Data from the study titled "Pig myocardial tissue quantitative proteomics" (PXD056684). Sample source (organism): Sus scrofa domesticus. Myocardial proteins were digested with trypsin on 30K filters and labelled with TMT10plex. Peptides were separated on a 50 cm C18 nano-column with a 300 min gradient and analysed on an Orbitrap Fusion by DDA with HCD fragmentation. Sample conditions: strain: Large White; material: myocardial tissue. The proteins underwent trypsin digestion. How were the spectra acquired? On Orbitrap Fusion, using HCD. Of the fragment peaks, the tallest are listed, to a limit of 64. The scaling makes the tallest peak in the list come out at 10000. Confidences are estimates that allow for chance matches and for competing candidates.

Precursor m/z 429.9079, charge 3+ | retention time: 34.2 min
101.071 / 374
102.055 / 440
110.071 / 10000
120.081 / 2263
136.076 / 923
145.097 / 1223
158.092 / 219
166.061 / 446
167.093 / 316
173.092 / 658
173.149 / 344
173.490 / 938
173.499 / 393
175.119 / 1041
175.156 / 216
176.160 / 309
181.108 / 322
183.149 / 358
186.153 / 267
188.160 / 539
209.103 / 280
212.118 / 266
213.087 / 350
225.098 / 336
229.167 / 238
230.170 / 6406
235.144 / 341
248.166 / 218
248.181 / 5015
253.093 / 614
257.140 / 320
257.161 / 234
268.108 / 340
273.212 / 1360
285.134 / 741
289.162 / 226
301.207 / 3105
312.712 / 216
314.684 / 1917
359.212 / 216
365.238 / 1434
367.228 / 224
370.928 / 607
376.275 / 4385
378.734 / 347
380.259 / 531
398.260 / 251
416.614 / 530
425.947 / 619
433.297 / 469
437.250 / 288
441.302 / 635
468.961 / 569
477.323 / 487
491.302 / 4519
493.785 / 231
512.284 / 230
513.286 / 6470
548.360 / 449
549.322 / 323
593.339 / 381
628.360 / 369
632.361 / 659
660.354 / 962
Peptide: [+229.1629]-APDFHDK[+229.1629] (prob. 0.99)
Error: -0.5 ppm
Intensity explained: 64%
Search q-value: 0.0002
Observed mass: 1286.702 Da
Peak identities:
101.071 / 374 n/a
102.055 / 440 n/a
110.071 / 10000 imm(H)
120.081 / 2263 imm(F)
136.076 / 923 n/a
145.097 / 1223 n/a
158.092 / 219 n/a
166.061 / 446 n/a
167.093 / 316 n/a
173.092 / 658 n/a
173.149 / 344 n/a
173.490 / 938 n/a
173.499 / 393 n/a
175.119 / 1041 n/a
175.156 / 216 n/a
176.160 / 309 n/a
181.108 / 322 n/a
183.149 / 358 n/a
186.153 / 267 n/a
188.160 / 539 n/a
209.103 / 280 n/a
212.118 / 266 n/a
213.087 / 350 PD internal
225.098 / 336 HD-CO internal
229.167 / 238 n/a
230.170 / 6406 whole tag
235.144 / 341 n/a
248.166 / 218 n/a
248.181 / 5015 n/a
253.093 / 614 HD internal
257.140 / 320 FH-CO internal
257.161 / 234 n/a
268.108 / 340 n/a
273.212 / 1360 a1+
285.134 / 741 FH internal
289.162 / 226 n/a
301.207 / 3105 b1+
312.712 / 216 n/a
314.684 / 1917 y3++
359.212 / 216 n/a
365.238 / 1434 n/a
367.228 / 224 n/a
370.928 / 607 n/a
376.275 / 4385 y1+
378.734 / 347 n/a
380.259 / 531 n/a
398.260 / 251 b2+
416.614 / 530 n/a
425.947 / 619 n/a
433.297 / 469 n/a
437.250 / 288 n/a
441.302 / 635 n/a
468.961 / 569 n/a
477.323 / 487 n/a
491.302 / 4519 y2+
493.785 / 231 n/a
512.284 / 230 n/a
513.286 / 6470 b3+
548.360 / 449 n/a
549.322 / 323 n/a
593.339 / 381 n/a
628.360 / 369 y3+
632.361 / 659 a4+
660.354 / 962 b4+